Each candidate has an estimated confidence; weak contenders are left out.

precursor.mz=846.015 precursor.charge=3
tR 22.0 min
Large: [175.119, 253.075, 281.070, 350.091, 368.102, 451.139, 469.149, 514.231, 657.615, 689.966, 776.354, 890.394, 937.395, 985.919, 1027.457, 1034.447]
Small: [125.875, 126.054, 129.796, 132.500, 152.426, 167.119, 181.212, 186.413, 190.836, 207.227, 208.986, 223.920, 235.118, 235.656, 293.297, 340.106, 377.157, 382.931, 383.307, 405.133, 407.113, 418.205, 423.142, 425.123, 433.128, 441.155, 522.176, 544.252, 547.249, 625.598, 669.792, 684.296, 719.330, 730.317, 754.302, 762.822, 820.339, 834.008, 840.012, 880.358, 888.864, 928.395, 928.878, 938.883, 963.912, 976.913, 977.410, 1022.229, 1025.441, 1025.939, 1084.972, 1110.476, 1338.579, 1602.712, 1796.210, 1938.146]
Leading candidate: C[Pyro-carbamidomethyl]HSTPPPHDADSSHHNGTAEQDR
Reliability: likely, 75%
Could also be: another sequence or form (unlikely, 25%)
Neutral mass: 2535.023 Da
Ions assigned: y1 +R (175.12) | y3 +QD (418.21) | y4 +E (547.25) | y6 +TA (719.33) | y7 +G (776.35) | y8 +N (890.39) | y9 +H (1027.46) | y9^2 (514.23) | y12 +SSH (1338.58) | y12^2 (669.79) | y14^2 +AD (762.82) | y15^2 +D (820.34) | y16^2 +H (888.86) | y17^2 +P (937.40) | y18^2 +P (985.92) | y19^2 +P (1034.45) | y20^2 +T (1084.97) | b2 +C[Pyro-carbamidomethyl]H (281.07) | b3 +S (368.10) | b4 +T (469.15) | y16-17^2 (880.36) | y17-18^2 (928.40) | y17-17^2 (928.88) | y18-18^2 (976.91) | y18-17^2 (977.41) | y19-18^2 (1025.44) | y19-17^2 (1025.94) | b3-18 (350.09) | b4-18 (451.14) | a2 (253.08) | a3 (340.11) | a4 (441.16) | precursor-18^3 (840.01) | int(PH) (235.12) | int(PPPHD) (544.25)

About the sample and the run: Protease: trypsin. The mass spectrometer was Orbitrap Fusion.